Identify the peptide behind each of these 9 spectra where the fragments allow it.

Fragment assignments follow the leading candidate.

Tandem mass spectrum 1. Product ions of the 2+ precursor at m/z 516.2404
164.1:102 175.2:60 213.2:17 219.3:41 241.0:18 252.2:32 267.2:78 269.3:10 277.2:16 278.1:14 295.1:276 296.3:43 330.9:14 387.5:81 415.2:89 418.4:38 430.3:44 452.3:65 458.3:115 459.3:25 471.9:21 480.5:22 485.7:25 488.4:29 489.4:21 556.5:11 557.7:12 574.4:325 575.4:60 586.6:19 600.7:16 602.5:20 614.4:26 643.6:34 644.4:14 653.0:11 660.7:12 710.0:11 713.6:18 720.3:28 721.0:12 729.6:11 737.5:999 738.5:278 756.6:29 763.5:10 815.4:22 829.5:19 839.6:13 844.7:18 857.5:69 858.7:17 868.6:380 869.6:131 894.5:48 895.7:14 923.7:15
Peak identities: b1 at 164.1, y1 at 175.2, a2 at 267.2, b2 at 295.1, y3 at 418.4, a3 at 430.3, b3 at 458.3, b3 isotope at 459.3, y5 at 574.4, y5 isotope at 575.4, b5 at 614.4, y6 at 737.5, y6 isotope at 738.5, b7 at 857.5, b7 isotope at 858.7, y7 at 868.6, y7 isotope at 869.6
Assignment: (+26)-HMYGVNER (0.85) / something else (0.15)
Protein: Small ribosomal subunit protein uS4 (rpsD, P21466) | Protein's organism: Bacillus subtilis

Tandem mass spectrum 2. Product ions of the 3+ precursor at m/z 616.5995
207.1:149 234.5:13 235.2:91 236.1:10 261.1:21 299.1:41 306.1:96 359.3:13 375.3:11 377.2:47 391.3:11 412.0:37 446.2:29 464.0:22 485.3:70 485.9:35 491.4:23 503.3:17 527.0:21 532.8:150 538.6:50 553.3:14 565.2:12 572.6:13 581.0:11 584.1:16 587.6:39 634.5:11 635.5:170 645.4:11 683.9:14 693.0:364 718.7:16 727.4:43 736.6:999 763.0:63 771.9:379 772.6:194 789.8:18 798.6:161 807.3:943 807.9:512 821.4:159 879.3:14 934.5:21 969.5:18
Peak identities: a2 at 207.1, b2 at 235.2, b3 at 306.1, b4 at 377.2, y7²⁺ at 412.0, b5-H2O at 446.2, b5 at 464.0, y13³⁺ at 491.4, y15-H2O³⁺ at 532.8, y15³⁺ at 538.6, y16³⁺ at 587.6, y11²⁺ at 635.5, y12²⁺ at 693.0, y13-H2O²⁺ at 727.4, y13²⁺ at 736.6, y14-H2O²⁺ at 763.0, y14²⁺ at 771.9, y15-H2O²⁺ at 798.6, y15²⁺ at 807.3, y8 at 969.5
Assignment: SFAASN(deam)GQDFGMKDTDR (0.95)
Protein: DNA topoisomerase 4 subunit A (parC, Q45066) | Protein's organism: Bacillus subtilis

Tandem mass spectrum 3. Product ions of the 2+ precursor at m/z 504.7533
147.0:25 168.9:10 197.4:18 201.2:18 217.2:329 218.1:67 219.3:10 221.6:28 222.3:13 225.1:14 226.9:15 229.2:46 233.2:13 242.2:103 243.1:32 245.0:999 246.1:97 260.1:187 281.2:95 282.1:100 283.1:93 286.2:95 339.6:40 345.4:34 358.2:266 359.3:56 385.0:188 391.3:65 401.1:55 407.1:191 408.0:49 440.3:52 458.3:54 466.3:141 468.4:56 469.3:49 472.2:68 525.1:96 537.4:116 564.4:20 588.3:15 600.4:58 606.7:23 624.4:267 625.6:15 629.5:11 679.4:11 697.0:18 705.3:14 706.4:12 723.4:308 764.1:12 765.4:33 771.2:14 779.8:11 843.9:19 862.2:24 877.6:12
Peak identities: y1 at 147.0, b3 at 286.2, y3-H2O at 391.3, y4 at 466.3, b5 at 472.2, y5 at 537.4, b7 at 600.4, y6 at 624.4, y6 isotope at 625.6, y7 at 723.4
Assignment: (fo)-SAVVSAGDFK (0.90)
Protein: Large ribosomal subunit protein bL35 (rpmI, P55874) | Protein's organism: Bacillus subtilis

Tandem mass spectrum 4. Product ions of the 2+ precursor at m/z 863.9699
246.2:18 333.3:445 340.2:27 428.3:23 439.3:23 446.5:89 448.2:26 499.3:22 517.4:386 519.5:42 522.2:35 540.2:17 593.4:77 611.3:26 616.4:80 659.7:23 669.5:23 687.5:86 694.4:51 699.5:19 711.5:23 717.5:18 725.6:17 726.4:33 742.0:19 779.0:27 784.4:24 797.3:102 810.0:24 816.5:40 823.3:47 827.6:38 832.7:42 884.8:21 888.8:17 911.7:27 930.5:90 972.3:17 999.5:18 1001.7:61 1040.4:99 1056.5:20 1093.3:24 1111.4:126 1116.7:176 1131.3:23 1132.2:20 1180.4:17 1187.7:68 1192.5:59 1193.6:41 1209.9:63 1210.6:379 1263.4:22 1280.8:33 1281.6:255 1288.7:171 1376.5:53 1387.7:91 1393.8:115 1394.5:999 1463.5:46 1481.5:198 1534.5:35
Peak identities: y2 at 246.2, y3 at 333.3, b3 at 340.2, y4-H2O at 428.3, b4 at 439.3, y4 at 446.5, y5-H2O at 499.3, y5 at 517.4, b5-H2O at 522.2, b6-H2O at 593.4, b6 at 611.3, y6 at 616.4, y7-H2O at 669.5, y7 at 687.5, y14²⁺ at 694.4, b7 at 726.4, b8 at 797.3, y8 at 816.5, b9 at 911.7, y9 at 930.5, y10 at 1001.7, b10 at 1040.4, b11 at 1111.4, y11 at 1116.7, y12 at 1187.7, b12 at 1210.6, b13 at 1281.6, y13 at 1288.7, y14 at 1387.7, b14 at 1394.5
Assignment: (ac)-ALIVTADANEAVALSAR (0.90)
Protein: Large ribosomal subunit protein uL4 (rplD, P42921) | Protein's organism: Bacillus subtilis

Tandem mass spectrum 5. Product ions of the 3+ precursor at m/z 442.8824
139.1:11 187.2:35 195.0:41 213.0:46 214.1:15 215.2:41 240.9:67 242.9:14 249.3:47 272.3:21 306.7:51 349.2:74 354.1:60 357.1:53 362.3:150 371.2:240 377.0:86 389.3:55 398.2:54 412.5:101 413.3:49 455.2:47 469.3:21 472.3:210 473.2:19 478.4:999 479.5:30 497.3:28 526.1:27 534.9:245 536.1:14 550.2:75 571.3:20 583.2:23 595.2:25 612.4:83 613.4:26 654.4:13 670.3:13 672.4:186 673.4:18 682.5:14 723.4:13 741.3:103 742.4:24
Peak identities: -
Assignment: unassigned

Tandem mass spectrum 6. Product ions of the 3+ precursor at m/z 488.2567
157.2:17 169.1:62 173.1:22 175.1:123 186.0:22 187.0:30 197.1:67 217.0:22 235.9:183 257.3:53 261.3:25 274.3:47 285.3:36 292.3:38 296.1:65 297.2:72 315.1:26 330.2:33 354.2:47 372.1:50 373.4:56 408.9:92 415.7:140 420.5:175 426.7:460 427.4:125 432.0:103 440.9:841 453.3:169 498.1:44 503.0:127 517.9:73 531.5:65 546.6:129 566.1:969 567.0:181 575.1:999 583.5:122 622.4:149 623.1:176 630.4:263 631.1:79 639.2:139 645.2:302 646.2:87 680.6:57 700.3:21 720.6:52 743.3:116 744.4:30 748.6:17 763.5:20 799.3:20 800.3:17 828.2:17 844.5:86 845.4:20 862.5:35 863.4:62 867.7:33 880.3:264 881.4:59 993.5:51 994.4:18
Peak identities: b2-H2O at 169.1, y1 at 175.1, b2 at 187.0, y4²⁺ at 235.9, y2 at 274.3, y5²⁺ at 292.3, b3-H2O at 297.2, b3 at 315.1, b4-H2O at 354.2, y3 at 373.4, y11³⁺ at 426.7, b8-H2O²⁺ or b8-NH3²⁺ at 432.0, b8²⁺ at 440.9, y4-NH3 at 453.3, y8²⁺ at 503.0, y9²⁺ at 546.6, y10²⁺ at 575.1, y5 at 583.5, y11²⁺ at 639.2, b12²⁺ at 645.2, y6 at 720.6, b7 at 743.3, b7 isotope at 744.4, b8-NH3 at 863.4, b8 at 880.3, b8 isotope at 881.4, b9 at 993.5, b9 isotope at 994.4
Assignment: (fo)-SAQGSHFHIPVVR (0.90)
Protein: 23S rRNA (guanosine(2553)-2'-O)-methyltransferase RlmP (rlmP, P94538) | Protein's organism: Bacillus subtilis

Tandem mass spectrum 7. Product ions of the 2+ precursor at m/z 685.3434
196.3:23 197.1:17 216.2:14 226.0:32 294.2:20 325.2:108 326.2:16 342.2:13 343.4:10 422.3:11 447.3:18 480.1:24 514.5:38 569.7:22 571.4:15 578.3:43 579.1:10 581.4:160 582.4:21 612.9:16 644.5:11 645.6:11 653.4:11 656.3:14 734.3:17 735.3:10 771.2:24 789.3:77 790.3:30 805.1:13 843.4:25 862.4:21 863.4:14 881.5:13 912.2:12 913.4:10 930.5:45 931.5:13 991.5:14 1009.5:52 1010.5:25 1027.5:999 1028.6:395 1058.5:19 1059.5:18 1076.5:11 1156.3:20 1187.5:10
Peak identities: y2 at 294.2, b3-H2O at 325.2, y3 at 480.1, y8²⁺ at 514.5, y9²⁺ at 578.3, y4 at 581.4, y4 isotope at 582.4, b7 at 789.3, b7 isotope at 790.3, y6 at 843.4, a8 at 862.4, y7 at 930.5, y7 isotope at 931.5, y8-H2O at 1009.5, y8 at 1027.5, y8 isotope at 1028.6
Assignment: (fo)-VSKPSFDTWFK (0.90)
Protein: Replication initiation factor RepA (repA, Q84BM6) | Protein's organism: Bacillus subtilis

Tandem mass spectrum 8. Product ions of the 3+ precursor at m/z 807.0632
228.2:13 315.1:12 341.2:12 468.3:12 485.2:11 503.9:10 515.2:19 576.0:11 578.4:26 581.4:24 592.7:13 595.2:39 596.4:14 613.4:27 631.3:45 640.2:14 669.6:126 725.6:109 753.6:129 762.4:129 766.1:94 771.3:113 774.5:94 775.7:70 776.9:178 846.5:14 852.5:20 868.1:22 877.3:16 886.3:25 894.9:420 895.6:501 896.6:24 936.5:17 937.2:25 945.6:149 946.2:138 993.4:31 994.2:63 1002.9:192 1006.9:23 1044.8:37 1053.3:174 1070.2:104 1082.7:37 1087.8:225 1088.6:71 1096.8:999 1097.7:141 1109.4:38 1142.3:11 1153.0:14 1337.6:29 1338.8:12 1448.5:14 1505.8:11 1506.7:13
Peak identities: y4 at 581.4, b6-H2O at 613.4, b6 at 631.3, y11²⁺ at 669.6, y20-H2O³⁺ at 725.6, y13²⁺ at 753.6, y21³⁺ at 774.5, y16²⁺ at 894.9, y7 at 895.6, y17²⁺ at 945.6, y18²⁺ at 1002.9, y19²⁺ at 1053.3, b11 at 1082.7, y20-H2O²⁺ at 1087.8, y20²⁺ at 1096.8, y11 at 1337.6, y11 isotope at 1338.8, y13 at 1505.8
Assignment: VQSTNTPVSPAPSEEKGEWFTK (0.90)
Protein: Ribonuclease R (rnr, O32231) | Protein's organism: Bacillus subtilis

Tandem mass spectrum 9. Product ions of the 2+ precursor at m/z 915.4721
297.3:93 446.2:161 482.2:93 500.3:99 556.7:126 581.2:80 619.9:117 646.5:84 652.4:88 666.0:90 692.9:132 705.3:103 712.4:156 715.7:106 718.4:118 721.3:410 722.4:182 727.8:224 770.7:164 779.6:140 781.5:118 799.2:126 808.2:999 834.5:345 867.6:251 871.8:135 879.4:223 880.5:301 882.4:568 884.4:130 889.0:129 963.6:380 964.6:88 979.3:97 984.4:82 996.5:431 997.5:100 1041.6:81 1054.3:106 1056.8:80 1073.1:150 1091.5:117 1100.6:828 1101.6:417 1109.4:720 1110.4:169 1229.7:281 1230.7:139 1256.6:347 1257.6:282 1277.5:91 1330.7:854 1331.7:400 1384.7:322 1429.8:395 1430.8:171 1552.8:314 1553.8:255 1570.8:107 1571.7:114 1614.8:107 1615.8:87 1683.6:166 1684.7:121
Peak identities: y4 at 446.2, b5-H2O or y8²⁺ at 482.2, b5 at 500.3, y11²⁺ at 666.0, b12²⁺ at 692.9, b7-H2O at 712.4, y12²⁺ at 715.7, y6 at 721.3, y6 isotope at 722.4, y13²⁺ at 779.6, y14²⁺ at 808.2, y7 at 834.5, y8 at 963.6, y8 isotope at 964.6, b9-NH3 at 979.3, b9 at 996.5, b9 isotope at 997.5, b10-H2O at 1091.5, y9 at 1100.6, y9 isotope at 1101.6, b10 at 1109.4, b10 isotope at 1110.4, y10 at 1229.7, y10 isotope at 1230.7, b11 at 1256.6, b11 isotope at 1257.6, y11 at 1330.7, y11 isotope at 1331.7, b12 at 1384.7, y12 at 1429.8, y12 isotope at 1430.8, b14-H2O at 1552.8, b14-H2O isotope at 1553.8, b14 at 1570.8, b14 isotope at 1571.7, y14 at 1614.8, y14 isotope at 1615.8
Assignment: SQGQVTEHEIFQSVIK (0.99)
Protein: Ribonuclease R (rnr, O32231) | Protein's organism: Bacillus subtilis

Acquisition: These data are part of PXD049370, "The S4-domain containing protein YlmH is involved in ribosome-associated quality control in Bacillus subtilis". The sample under study is from Bacillus subtilis subsp. subtilis str. 168. The study looks for new ribosome rescue factors in Bacillus subtilis and identifies YlmH as a ribosome-associated quality control factor. Proteomics of anti-FLAG pull-downs (YlmH-FLAG, other tagged proteins and an untagged control) confirmed that YlmH co-purifies with 50S ribosomal subunit proteins. Digestion: trypsin. What were the spectra measured on? Q Exactive Plus. Fragment m/z values are accurate only to about 0.5.